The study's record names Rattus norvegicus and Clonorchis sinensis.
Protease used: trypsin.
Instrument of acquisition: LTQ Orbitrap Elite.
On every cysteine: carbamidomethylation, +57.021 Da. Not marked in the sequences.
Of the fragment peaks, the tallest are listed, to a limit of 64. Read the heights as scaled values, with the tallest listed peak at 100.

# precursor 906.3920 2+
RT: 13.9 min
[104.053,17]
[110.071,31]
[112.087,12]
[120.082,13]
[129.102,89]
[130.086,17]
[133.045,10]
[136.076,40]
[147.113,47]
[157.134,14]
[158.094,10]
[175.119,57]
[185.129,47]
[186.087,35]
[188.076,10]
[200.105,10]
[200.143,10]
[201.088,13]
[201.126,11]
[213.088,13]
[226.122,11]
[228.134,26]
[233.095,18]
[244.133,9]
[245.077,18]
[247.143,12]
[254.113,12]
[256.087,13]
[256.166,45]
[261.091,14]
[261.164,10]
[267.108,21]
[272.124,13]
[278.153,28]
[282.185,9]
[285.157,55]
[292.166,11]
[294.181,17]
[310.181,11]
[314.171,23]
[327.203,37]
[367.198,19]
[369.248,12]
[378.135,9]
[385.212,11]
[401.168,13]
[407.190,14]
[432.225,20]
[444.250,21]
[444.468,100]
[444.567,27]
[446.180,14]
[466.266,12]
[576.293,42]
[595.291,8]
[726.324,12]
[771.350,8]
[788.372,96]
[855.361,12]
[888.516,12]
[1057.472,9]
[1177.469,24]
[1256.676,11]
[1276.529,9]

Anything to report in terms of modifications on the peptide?
Modifications to report: none.

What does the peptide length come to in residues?
Residue count: 15.

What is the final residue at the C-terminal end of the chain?
R (arginine).

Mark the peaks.
175.119 is y1 +R, 576.293 is y4 +ICQ, 788.372 is y6 +PD, 1177.469 is y10, 292.166 is b2 +YK, 407.190 is b3 +D, 158.094 is y1-17, 446.180 is y3-17, 771.350 is y6-17, 401.168 is internal-DEVG, 112.087 is imm(R-17), 133.045 is imm(C(cam)), 136.076 is imm(Y)

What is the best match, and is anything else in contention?
YKDEVGCGDPDICQR
Reliability: 0.90
Runners-up: KYDEVGCGDPDICQR - 0.05
These differ by one swap of neighbours.

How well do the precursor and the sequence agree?
The mass error is +4.4 ppm, as the calculated m/z is 906.3880.

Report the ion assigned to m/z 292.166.
m/z 292.166 = b2; the first 2 residues (YK), charge 1+.

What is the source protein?
Sodium/glucose cotransporter 4 (CSKR_113533, A0A8T1M823, Clonorchis sinensis), residues 342 to 356.

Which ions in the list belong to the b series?
b2 and b3.